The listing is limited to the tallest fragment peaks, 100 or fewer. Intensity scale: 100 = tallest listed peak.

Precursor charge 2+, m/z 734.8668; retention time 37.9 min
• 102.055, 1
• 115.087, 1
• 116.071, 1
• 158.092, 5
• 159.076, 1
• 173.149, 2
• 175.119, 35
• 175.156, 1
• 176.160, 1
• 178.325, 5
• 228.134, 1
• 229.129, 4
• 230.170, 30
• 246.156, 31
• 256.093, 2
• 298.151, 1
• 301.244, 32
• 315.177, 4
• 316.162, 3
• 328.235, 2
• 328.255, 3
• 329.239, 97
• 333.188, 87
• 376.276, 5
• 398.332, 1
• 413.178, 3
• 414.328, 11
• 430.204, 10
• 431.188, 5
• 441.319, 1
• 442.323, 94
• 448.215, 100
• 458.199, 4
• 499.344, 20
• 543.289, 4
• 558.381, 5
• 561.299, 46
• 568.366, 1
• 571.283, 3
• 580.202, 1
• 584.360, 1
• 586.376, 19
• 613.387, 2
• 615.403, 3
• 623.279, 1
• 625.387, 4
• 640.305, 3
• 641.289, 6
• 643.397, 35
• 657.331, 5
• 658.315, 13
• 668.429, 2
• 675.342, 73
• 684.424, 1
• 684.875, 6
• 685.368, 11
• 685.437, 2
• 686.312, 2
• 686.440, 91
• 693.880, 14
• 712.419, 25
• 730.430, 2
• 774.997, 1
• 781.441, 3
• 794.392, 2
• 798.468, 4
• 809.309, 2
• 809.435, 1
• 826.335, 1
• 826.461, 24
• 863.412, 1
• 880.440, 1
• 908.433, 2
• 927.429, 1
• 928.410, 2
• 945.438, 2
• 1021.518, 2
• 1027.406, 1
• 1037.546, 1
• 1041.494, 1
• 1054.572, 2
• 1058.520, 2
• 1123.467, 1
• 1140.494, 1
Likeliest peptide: (tmt)-VIGSGC(triox)NLDSAR [very likely]
Mods: a TMT 6/10/11-plex tag on the N-terminus and trioxidation on C6
Chemical formula: C55[13C]4H102N17[15N]O23S
Precursor error: +0.0 ppm
Cleavages seen: 11 of 11
Neutral mass: 1467.719 Da
Residues whose order the peaks leave open: none
Assignments: 448.215 [y4+] | 329.239 [b1+] | 442.323 [b2+] | 333.188 [y3+] | 675.342 [y6+] | 561.299 [y5+] | 643.397 [b5+] | 175.119 [y1+] | 301.244 [a1+] | 246.156 [y2+] | 230.170 [cleaved tag] | 499.344 [b3+] | 586.376 [b4+] | 658.315 [y6-NH3+] | 414.328 [a2+] | 430.204 [y4-H2O+] | 431.188 [y4-NH3+] | 657.331 [y6-H2O+] | 558.381 [a4+] | 158.092 [y1-NH3+] | 543.289 [y5-H2O+] | 315.177 [y3-H2O+] | 625.387 [b5-H2O+] | 229.129 [y2-NH3+] | 316.162 [y3-NH3+] | 615.403 [a5+] | 809.309 [y7-NH3+] | 794.392 [b6+] | 908.433 [b7+] | 1021.518 [b8+] | 826.335 [y7+] | 159.076 [SA internal] | 1140.494 [y11+] | 228.134 [NL internal] | 568.366 [b4-H2O+] | 1027.406 [y10+] | 1123.467 [y11-NH3+] | 880.440 [a7+]

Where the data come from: The sample under study is from Mus musculus. Recorded for this sample: strain: C57BL/6J; material: quadriceps muscle; extract: TiO2 phosphopeptide enrichment (acetyl-lysine flow-through); sex: male; mixed groups: young, aged, aged + Corylin, pooled reference. Enzyme: trypsin. The peptides were measured on Orbitrap Fusion Lumos.